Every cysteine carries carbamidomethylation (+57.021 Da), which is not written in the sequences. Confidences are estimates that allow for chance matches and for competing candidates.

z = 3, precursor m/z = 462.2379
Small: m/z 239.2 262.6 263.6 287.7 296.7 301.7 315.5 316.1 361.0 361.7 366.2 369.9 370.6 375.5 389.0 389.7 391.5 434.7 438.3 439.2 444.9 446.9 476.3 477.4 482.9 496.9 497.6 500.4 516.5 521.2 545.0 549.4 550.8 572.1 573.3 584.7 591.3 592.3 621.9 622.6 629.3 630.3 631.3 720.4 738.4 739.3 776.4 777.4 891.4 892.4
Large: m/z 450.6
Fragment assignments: y3 = 375.5, y4 = 476.3, y5 = 591.3, y6 = 738.4, y6++ = 369.9, y9++ = 572.1, b4-H2O = 500.4, b5-H2O = 629.3, b6-H2O = 776.4, b8-H2O++ = 496.9, y4 isotope = 477.4, y5 isotope = 592.3, b5-H2O isotope = 630.3, y6 isotope = 739.3, b6-H2O isotope = 777.4
Best match: EIKFEFDTIDK (very high)
Molecular formula: C64H97N13O21 | Calculated mass: 1383.6922 Da | Backbone bonds with an ion: 5 of 10 | From protein: Ribulose bisphosphate carboxylase large chain (rbcL, P00877) | Protein's organism: Chlamydomonas reinhardtii | Measured neutral mass: 1383.692 Da | Stretches of unproven order: E1-I2, K3-E5, I9-K11

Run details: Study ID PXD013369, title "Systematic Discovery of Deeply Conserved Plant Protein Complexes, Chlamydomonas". The sample is from Chlamydomonas reinhardtii. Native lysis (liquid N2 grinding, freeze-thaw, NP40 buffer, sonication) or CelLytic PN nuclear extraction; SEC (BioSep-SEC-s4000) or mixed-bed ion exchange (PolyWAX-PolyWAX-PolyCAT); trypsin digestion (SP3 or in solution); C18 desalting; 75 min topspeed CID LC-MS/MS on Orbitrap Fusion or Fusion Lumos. Sample conditions: run type: fraction series; material: whole cells; fraction: 50. Proteolysis was carried out with trypsin. The fragmentation method was CID. Fragment m/z values are accurate only to about 0.5.